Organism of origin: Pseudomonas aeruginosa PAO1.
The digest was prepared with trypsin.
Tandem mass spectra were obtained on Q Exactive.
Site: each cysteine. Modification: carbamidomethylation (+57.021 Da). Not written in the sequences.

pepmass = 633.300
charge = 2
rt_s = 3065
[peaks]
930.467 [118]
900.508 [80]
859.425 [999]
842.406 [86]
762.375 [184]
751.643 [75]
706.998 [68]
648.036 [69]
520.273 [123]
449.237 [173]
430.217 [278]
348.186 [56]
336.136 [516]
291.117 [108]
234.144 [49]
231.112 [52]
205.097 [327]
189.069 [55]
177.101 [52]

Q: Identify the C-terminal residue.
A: Lysine, K.

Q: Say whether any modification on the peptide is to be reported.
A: Nope.

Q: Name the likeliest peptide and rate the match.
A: {"FGMAPNQATNSK": 0.99}

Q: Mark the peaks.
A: {"y8": 859.425, "b3": 336.136, "b2": 205.097, "y8^2": 430.217, "y7": 762.375, "y4": 449.237, "y5": 520.273, "y9": 930.467, "y8-NH3": 842.406, "y3": 348.186, "int GM": 189.069, "a2": 177.101, "y2": 234.144}

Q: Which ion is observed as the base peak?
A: m/z 859.425 is due to y8, that is, the last 8 residues (PNQATNSK), charge 1+.